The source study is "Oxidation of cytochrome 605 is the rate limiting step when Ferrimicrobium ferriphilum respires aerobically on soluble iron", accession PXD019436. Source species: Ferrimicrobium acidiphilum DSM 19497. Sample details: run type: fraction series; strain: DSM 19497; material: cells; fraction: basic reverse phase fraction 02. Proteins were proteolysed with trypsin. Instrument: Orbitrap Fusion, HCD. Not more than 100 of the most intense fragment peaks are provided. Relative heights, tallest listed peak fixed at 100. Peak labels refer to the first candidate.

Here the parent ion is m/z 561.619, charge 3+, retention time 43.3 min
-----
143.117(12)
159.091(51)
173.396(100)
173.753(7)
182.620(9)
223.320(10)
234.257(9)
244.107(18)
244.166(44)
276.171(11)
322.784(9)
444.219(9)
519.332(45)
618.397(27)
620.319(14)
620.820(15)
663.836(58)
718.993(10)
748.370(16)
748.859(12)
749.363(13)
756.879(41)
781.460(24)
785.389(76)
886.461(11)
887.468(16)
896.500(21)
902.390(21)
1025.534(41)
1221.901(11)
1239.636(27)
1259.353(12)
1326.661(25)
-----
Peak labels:
244.166,y(2) +PK
519.332,y(4) +FK
618.397,y(5) +V
781.460,y(6) +Y
896.500,y(7) +D
1025.534,y(8) +E
1239.636,y(10) +DV
620.319,y(10)^2
1326.661,y(11) +S
663.836,y(11)^2
756.879,y(12)^2 +W
785.389,y(13)^2 +G
444.219,b(4)
902.390,b(8)
748.370,y(12)-17^2
143.117,a(2)
244.107,internal GW
276.171,internal FK
159.091,W immonium
620.820,y(10)^2 M+1
Suggested sequence: LGWSDVEDYVFKPK (0.99)
Modified residues: none
Theoretical neutral mass: 1681.8352 Da
Matched intensity: 72%
Bonds covered: 10 of 13
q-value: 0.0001
Protein: FeS cluster assembly protein SufB (sufB, A0A0D8FY05)
Position in protein: 13-26
Species: Ferrimicrobium acidiphilum